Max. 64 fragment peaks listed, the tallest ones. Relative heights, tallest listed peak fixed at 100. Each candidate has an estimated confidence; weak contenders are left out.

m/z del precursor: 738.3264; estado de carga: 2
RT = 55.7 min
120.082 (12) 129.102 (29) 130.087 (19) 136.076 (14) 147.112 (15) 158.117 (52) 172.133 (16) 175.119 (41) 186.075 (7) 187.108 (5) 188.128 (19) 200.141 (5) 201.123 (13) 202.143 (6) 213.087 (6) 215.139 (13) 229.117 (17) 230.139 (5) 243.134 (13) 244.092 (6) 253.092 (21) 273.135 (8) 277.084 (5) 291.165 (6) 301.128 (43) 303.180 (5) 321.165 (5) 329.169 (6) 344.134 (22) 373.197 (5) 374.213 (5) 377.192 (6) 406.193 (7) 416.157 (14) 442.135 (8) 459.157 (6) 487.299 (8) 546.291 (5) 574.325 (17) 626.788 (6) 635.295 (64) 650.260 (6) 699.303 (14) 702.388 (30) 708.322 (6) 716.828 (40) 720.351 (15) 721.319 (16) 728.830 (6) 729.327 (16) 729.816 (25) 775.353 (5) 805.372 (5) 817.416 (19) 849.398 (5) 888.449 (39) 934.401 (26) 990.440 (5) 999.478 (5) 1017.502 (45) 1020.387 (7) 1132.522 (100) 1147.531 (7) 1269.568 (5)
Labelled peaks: 175.119 y1 +R | 303.180 y2 +Q | 487.299 y4 +AL | 574.325 y5 +S | 702.388 y6 +Q | 817.416 y7 +D | 888.449 y8 +A | 1017.502 y9 +E | 1132.522 y10 +D | 1269.568 y11 +H | 635.295 y11(2+) | 344.134 b2 +[+43.0058]-YH | 459.157 b3 +D | 999.478 y9-18 | 626.788 y11-17(2+) | 729.327 precursor-18(2+) | 729.816 precursor-17(2+) | 244.092 DQ internal | 253.092 HD internal | 136.076 imm(Y)
Candidate peptides:
#1 [+43.0058]-YHDEADQSALQR, 99%
Monoisotopic mass: 1474.6437 Da
Explained intensity: 48%
Backbone bonds with an ion: 10 of 11
Protein match: General transcription factor 3C polypeptide 1 (GTF3C1, Q12789)
Protein positions: 1246-1257
Protein's organism: Homo sapiens
Observed mass: 1474.638 Da
Stretches of unproven order: A9-L10

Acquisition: The origin of the sample is Homo sapiens. Enzymatic digestion was performed using trypsin. MS2 fragmentation method: HCD.